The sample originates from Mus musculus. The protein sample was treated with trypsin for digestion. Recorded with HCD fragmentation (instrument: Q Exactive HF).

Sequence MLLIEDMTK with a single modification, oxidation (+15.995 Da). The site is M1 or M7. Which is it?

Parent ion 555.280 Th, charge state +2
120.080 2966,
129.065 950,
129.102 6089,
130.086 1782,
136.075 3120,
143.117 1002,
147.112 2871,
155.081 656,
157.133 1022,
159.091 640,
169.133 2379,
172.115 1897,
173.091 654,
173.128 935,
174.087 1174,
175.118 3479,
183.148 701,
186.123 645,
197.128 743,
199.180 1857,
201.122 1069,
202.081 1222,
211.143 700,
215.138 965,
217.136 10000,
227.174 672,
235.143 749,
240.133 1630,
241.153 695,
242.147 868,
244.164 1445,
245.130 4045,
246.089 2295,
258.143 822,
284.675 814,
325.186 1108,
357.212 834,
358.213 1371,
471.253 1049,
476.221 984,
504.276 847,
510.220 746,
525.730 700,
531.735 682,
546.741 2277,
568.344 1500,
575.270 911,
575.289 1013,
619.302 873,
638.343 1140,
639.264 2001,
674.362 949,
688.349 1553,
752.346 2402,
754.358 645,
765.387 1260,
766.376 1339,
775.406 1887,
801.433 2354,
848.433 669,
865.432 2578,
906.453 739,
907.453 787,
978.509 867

Checked against b(2) at 245.130, y(6) at 752.346 and y(7) at 865.432: M7 fits, no fit for M1. M7 carries the modification: MLLIEDM[+15.9949]TK.

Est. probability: 0.99
Fragment matches: y(1)-H2O = 129.10; y(1)-NH3 = 130.09; y(1) = 147.11; a(2) = 217.14; b(2) = 245.13; b(3) = 358.21; y(4) = 510.22; y(5) = 639.26; y(6)-CH4SO = 688.35; y(6) = 752.35; y(7)-CH4SO = 801.43; y(7) = 865.43; y(8) = 978.51